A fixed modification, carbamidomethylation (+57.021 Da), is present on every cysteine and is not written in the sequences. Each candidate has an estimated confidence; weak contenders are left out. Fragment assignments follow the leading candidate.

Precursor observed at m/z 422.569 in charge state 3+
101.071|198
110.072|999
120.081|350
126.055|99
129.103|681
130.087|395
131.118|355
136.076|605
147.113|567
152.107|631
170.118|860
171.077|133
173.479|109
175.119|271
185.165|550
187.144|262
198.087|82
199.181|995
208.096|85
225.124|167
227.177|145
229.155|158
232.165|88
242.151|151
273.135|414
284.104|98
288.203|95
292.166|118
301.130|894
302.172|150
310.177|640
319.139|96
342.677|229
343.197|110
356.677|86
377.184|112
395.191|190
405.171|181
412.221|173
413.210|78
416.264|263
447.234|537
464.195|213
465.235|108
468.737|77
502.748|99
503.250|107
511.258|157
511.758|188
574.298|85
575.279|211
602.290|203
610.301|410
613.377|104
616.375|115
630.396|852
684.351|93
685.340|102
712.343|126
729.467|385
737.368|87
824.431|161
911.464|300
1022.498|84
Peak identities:
y1 +K 147.11
y2 +Y 310.18
y3 +H 447.23
y4 +Y 610.30
y5 +K[hydroxyisobutyryl] 824.43
y6 +S 911.46
b2 +LL 227.18
y1-H2O 129.10
y1-NH3 130.09
y2-H2O 292.17
y7-NH3 1022.50
y7-H2O(2+) 511.26
y7-NH3(2+) 511.76
a2 199.18
internal-YHY 464.20
internal-SK[hydroxyisobutyryl]Y 465.24
imm. Q 101.07
imm. H 110.07
imm. Y 136.08
Proposed peptide: LLQSK[hydroxyisobutyryl]YHYK (very likely, 90%)
Monoisotopic mass: 1264.6816 Da | Precursor neutral mass: 1264.685 Da | Order not fixed by the main ion series: none

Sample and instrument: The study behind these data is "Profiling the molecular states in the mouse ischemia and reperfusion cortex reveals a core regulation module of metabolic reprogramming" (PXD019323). Sampled organism(s): Mus musculus. The protein sample was treated with trypsin for digestion. Peptides were fragmented with HCD and the spectra were recorded on Q Exactive Plus.